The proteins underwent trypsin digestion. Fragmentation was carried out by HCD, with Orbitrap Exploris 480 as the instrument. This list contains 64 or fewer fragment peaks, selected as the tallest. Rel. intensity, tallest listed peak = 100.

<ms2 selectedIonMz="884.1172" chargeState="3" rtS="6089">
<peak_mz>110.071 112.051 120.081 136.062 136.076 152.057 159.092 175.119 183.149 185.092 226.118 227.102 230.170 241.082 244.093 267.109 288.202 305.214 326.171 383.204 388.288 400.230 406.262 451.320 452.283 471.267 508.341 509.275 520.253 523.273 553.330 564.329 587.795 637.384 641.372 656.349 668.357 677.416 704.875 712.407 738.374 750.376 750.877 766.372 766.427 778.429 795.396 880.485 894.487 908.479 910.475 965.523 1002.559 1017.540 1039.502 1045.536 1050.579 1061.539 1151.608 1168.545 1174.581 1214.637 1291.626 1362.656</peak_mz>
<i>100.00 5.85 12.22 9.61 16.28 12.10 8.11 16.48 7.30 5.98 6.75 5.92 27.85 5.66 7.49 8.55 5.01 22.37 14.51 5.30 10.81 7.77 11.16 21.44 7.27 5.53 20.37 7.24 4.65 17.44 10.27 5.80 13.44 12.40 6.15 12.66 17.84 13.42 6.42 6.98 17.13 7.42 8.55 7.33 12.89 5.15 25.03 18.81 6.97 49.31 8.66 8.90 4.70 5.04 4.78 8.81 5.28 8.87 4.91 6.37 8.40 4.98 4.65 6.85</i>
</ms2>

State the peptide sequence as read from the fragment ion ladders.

Precursor m/z = 884.1172, charge = 3+, neutral mass = 2649.330 Da.

The y series goes from the C-terminus, and its starting value is water plus a proton (19.018):
y1 451.320: +432.302 = K(+304.21)
y2 508.341: +57.021 = G
y3 637.384: +129.043 = E
y4 766.427: +129.043 = E
y5 894.487: +128.060 = Q
y6 965.523: +71.036 = A
y7 1151.608: +186.085 = W
From the final y ion to the whole peptide (MH+): 1498.73 = residues not identified by this step

Beginning at a proton (1.007), read the b ions from the N-terminus:
b1 452.283: +451.276 = F with the terminal +304.21
b(n) 738.374: +286.091 = residues not identified by this step
b(n) 795.396: +57.022 = G
b(n) 908.479: +113.083 = L/I
b(n) 1045.536: +137.057 = H
b(n) 1174.581: +129.045 = E

Given the precursor mass, the b ion at 1174.581 and the y ion at 1151.608 break bonds that are 325.16 apart: residues not identified by this step

So far the sequence reads [TMTpro]-F[286.091 Da]GLHE[325.16 Da]WAQEEGK[TMTpro], with masses in place of the unread parts. Read L as L or I.

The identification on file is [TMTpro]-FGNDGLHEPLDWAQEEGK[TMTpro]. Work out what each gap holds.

286.091 Da is GND, whose residues add up to 286.091.
325.16 Da is PLD, whose residues add up to 325.164.
The peptide's calculated mass is 2649.332 Da.

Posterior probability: 0.99
Labelled peaks: 110.071 [imm. H]; 120.081 [imm. F]; 159.092 [imm. W]; 227.102 [internal EP]; 267.109 [internal HE]; 305.214 [tag ion]; 326.171 [internal PLD]; 451.320 [y1]; 452.283 [b1]; 508.341 [y2]; 523.273 [b7^2]; 587.795 [b8^2]; 637.384 [y3]; 738.374 [b4]; 750.376 [b11^2]; 750.877 [b11^2 M+1]; 766.427 [y4]; 795.396 [b5]; 880.485 [a6]; 894.487 [y5]; 908.479 [b6]; 965.523 [y6]; 1017.540 [a7]; 1045.536 [b7]; 1151.608 [y7]; 1174.581 [b8]